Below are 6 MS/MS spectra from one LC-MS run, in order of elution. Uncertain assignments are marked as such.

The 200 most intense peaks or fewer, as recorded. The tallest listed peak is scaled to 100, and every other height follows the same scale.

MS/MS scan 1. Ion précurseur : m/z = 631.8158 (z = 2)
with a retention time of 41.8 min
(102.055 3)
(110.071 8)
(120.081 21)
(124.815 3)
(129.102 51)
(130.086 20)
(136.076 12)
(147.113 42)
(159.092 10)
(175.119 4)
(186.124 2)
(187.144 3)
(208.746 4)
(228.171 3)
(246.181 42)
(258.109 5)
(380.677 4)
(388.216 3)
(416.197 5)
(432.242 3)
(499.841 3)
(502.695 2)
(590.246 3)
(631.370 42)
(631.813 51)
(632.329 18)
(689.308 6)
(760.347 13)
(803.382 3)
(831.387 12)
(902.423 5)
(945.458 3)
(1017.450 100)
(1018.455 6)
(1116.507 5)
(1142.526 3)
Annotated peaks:
102.055	E immonium
129.102	y1-H2O
130.086	y1-NH3
147.113	y1
228.171	y2-H2O
246.181	y2
258.109	AAD internal
380.677	b6 2+
416.197	b7 2+
432.242	y4
590.246	b4
631.813	parent 2+
689.308	b5
760.347	b6
831.387	b7
902.423	b8
1017.450	b9
1018.455	b9 13C
1116.507	b10
Proposed peptide: (+26.02)-RMM(+15.99)EVAAADVK
Match confidence: weak
Close rivals: (+26.02)-RM(+15.99)MEVAAADVK [very weak]

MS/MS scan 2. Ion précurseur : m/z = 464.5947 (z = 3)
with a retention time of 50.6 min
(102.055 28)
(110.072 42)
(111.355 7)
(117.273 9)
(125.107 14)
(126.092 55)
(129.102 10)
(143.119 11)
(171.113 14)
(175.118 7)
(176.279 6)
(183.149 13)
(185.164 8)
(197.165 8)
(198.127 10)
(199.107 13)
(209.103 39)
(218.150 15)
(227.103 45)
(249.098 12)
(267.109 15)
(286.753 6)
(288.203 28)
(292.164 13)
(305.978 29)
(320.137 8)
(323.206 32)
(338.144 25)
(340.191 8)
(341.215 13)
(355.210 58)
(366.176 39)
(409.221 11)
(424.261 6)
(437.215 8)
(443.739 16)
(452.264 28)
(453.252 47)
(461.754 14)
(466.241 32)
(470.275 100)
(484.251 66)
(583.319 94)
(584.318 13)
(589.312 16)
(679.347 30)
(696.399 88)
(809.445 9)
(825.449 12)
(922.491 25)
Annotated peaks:
102.055	E immonium
110.072	H immonium
129.102	y1-H2O
143.119	a1
171.113	b1
199.107	PE-CO internal
209.103	HA internal
218.150	y2
227.103	PE internal
249.098	EH-H2O internal
267.109	EH internal
292.164	y5 2+
320.137	EHA-H2O internal
338.144	EHA internal
340.191	y6-NH3 2+
355.210	y3
366.176	VEH internal
437.215	VEHA internal
452.264	b3-H2O
453.252	b3-NH3
461.754	y8 2+
466.241	y4-H2O
470.275	b3
484.251	y4
583.319	y5
584.318	y5 13C
679.347	b5-NH3
696.399	y6
809.445	b6
825.449	y7
922.491	y8
Proposed peptide: (+42.01)-KWLPELVEHAK
Match confidence: strong
Close rivals: none

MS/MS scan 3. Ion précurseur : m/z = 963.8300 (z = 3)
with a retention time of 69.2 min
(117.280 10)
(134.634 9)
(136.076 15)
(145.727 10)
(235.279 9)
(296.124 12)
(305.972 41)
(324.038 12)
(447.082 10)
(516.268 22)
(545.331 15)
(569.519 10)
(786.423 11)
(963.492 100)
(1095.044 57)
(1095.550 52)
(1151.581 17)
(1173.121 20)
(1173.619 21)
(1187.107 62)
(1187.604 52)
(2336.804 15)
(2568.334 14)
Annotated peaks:
136.076	Y immonium
516.268	y5
963.492	parent 3+
1095.044	b19 2+
1095.550	b19 2+ 13C
1151.581	b20 2+
1187.107	b21 2+
1187.604	b21 2+ 13C
Proposed peptide: RIPQAVIDEFYSREGALQDLAPDTAL as its M+1 isotope
Match confidence: weak
Close rivals: none

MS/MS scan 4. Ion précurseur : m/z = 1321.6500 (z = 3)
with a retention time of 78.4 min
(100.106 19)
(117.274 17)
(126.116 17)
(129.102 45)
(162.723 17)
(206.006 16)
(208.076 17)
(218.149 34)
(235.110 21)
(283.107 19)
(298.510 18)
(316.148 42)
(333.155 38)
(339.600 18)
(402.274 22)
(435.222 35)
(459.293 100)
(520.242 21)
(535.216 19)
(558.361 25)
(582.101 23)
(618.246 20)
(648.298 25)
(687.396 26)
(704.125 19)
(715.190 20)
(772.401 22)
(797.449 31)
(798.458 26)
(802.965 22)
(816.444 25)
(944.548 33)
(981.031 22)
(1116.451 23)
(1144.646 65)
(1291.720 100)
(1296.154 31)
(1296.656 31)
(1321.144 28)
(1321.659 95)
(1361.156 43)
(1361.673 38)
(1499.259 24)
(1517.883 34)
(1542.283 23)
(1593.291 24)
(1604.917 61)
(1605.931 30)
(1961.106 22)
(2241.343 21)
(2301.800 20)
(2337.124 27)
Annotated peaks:
129.102	y1-H2O
218.149	y2
316.148	b3
333.155	FGQ internal
402.274	y4
459.293	y5
520.242	b5
558.361	y6
648.298	b6
687.396	y7
802.965	y15 2+
816.444	y8
944.548	y9
981.031	y19 2+
1144.646	y11
1291.720	y12
1361.156	y25 2+
1499.259	y27 2+
1517.883	y14
1593.291	y29 2+
1604.917	y15
1605.931	y15 13C
1961.106	y19
Proposed peptide: LSDFGQETSYIEDNC(+57.02)NQN(+0.98)GAISLIFSLKEEVGALAK as its M+1 isotope
Match confidence: weak
Close rivals: LSDFGQETSYIEDNC(+57.02)NQNGAISLIFSLKEEVGALAK as its M+2 isotope [very weak]

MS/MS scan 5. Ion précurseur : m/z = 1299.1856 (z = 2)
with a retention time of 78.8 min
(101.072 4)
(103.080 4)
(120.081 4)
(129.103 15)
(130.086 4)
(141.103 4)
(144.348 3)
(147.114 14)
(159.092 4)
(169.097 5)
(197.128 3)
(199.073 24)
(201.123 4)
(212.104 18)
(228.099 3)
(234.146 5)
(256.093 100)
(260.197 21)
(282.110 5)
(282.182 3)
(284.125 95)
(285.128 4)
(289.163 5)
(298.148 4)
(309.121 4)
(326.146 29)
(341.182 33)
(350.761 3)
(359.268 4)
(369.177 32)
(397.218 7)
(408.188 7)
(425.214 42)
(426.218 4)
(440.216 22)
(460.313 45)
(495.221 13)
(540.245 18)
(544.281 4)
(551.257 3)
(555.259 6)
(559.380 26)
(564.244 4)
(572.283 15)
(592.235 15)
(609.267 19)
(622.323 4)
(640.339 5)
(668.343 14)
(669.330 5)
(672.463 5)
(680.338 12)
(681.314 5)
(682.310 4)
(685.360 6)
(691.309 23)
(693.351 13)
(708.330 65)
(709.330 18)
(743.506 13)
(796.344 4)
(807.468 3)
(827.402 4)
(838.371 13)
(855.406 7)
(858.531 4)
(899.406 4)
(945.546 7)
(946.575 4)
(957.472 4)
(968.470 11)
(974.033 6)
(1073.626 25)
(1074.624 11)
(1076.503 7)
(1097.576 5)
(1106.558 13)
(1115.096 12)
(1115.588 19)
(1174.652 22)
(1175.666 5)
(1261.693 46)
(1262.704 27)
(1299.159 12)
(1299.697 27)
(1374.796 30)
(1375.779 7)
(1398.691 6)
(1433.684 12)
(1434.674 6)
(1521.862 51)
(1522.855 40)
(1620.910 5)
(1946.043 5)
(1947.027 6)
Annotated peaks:
120.081	F immonium
129.103	y1-H2O
130.086	y1-NH3
141.103	PA-CO internal
147.114	y1
169.097	PA internal
199.073	b2
201.123	LS internal
212.104	PN internal
228.099	a3
256.093	b3
260.197	y2
282.182	IPA internal
284.125	PAD internal
285.128	PAD internal 13C
326.146	PNN internal
341.182	a4
359.268	y3
369.177	b4
425.214	PNNV internal
426.218	PNNV internal 13C
460.313	y4
495.221	PADPN internal
559.380	y5
572.283	PNNVF internal
609.267	PADPNN internal
672.463	y6
743.506	y7
858.531	y8
945.546	y9
1073.626	y11
1074.624	y11 13C
1076.503	b11
1106.558	y22-NH3 2+
1115.096	y22 2+
1174.652	y12
1175.666	y12 13C
1261.693	y13
1262.704	y13 13C
1374.796	y14
1521.862	y15
1522.855	y15 13C
1620.910	y16
1946.043	y19
Proposed peptide: (+26.02)-DGGIPADPNNVFLSTGASDAIVTVLK
Match confidence: strong
Close rivals: none

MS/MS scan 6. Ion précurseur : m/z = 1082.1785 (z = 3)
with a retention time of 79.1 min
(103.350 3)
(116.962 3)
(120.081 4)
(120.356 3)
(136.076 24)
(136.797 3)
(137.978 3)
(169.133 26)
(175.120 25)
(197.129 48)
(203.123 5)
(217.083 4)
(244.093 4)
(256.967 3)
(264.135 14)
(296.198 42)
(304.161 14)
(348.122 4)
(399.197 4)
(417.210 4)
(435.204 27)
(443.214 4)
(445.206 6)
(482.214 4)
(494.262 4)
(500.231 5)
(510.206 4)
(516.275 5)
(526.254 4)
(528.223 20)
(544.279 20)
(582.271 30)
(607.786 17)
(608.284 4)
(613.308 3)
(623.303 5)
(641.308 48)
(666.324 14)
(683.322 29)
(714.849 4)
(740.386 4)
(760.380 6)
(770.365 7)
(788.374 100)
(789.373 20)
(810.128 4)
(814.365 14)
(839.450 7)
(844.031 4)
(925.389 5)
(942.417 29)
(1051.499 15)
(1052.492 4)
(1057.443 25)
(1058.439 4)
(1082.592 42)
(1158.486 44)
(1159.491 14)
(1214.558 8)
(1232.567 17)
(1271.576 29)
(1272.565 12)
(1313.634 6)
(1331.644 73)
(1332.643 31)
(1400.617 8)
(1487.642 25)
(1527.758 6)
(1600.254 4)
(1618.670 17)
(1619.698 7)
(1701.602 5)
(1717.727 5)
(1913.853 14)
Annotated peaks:
120.081	F immonium
136.076	Y immonium
169.133	VP-CO internal
175.120	y1
197.129	VP internal
217.083	SE internal
244.093	DQ internal
296.198	VPV internal
304.161	y2
348.122	MSE internal
435.204	y3
443.214	b8 2+
445.206	PPSY internal
510.206	b5-H2O
526.254	b10-H2O 2+
528.223	b5
544.279	PPSYV internal
582.271	y4
607.786	b11-H2O 2+
608.284	b11-H2O 2+ 13C
613.308	a6
623.303	b6-H2O
641.308	b6
666.324	b12 2+
683.322	y5
714.849	b13 2+
760.380	a7
770.365	b7-H2O
788.374	b7
789.373	b7 13C
814.365	y6
925.389	y7-NH3
942.417	y7
1051.499	b10-H2O
1057.443	y8
1058.439	y8 13C
1158.486	y9
1159.491	y9 13C
1214.558	b11-H2O
1232.567	b11
1271.576	y10
1313.634	b12-H2O
1331.644	b12
1332.643	b12 13C
1400.617	y11
1487.642	y12
1527.758	b14
1618.670	y13
1717.727	y14
1913.853	y16
Proposed peptide: (+42.01)-HSGGFIFPPSYVPVVMSELTDQMTFMER
Match confidence: moderate
Close rivals: none

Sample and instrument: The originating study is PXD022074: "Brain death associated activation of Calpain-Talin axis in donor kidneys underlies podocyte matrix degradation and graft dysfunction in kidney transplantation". Species sampled: Homo sapiens. Experimental condition: run type: fraction series; material: kidney cortex biopsy, pooled; fraction: gel slice 13. The protease used was trypsin. MS/MS acquired on Q Exactive HF.